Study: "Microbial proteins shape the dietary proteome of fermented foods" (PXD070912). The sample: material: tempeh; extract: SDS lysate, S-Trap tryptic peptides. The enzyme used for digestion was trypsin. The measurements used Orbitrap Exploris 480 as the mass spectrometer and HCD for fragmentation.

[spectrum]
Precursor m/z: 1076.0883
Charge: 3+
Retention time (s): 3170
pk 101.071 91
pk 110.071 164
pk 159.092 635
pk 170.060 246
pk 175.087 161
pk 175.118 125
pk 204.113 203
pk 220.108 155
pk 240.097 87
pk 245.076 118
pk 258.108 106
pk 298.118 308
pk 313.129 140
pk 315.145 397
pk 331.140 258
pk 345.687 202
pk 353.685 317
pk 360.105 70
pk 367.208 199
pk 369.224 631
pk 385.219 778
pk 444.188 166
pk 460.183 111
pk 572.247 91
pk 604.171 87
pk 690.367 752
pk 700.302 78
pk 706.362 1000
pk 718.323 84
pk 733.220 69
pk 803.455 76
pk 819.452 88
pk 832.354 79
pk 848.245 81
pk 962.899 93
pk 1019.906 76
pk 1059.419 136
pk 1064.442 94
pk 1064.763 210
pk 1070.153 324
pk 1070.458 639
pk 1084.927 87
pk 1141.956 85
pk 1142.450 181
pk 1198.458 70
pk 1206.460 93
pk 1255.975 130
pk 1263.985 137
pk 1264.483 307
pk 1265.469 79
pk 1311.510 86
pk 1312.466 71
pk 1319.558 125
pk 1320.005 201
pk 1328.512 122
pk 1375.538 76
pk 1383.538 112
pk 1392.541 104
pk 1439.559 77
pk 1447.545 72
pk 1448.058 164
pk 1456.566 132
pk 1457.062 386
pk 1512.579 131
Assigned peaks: 175.12 = y1 +R, 385.22 = y3 +P[Oxidation]P, 706.36 = y6 +PSH, 353.69 = y6^2+, 819.45 = y7 +I, 718.32 = y12^2+, 1019.91 = y17^2+, 1141.96 = y19^2+ +DE, 1206.46 = y20^2+ +E, 1263.99 = y21^2+ +D, 1456.57 = y24^2+ +EQQ, 315.15 = b2 +WQ, 444.19 = b3 +E, 572.25 = b4 +Q, 700.30 = b5 +Q, 1059.42 = b8 +DED, 367.21 = y3-18, 1383.54 = y23-17^2+, 1447.55 = y24-18^2+, 1448.06 = y24-17^2+, 298.12 = b2-17, 240.10 = QE-18 internal, 245.08 = DE internal, 258.11 = QE internal, 360.11 = DED internal, 101.07 = imm(Q), 110.07 = imm(H), 159.09 = imm(W), 1142.45 = y19^2+ isotope, 1264.48 = y21^2+ isotope, 1457.06 = y24^2+ isotope
First choice: WQEQQDEDEDEDEDDEDEQIPSHP[Oxidation]PR
ID confidence: very low, 25%
Not ruled out: WQEQQDEDEDEDEDDEDEQIPSHPP[Oxidation]R [very low, 25%]; WQEQQDEDEDEDEDDEDEQIP[Oxidation]SHPPR [very low, 15%]; WQEQQDEDEDEDEDDEDEQIPSH[Oxidation]PPR [very low, 5%]
The peaks do not settle the modification site.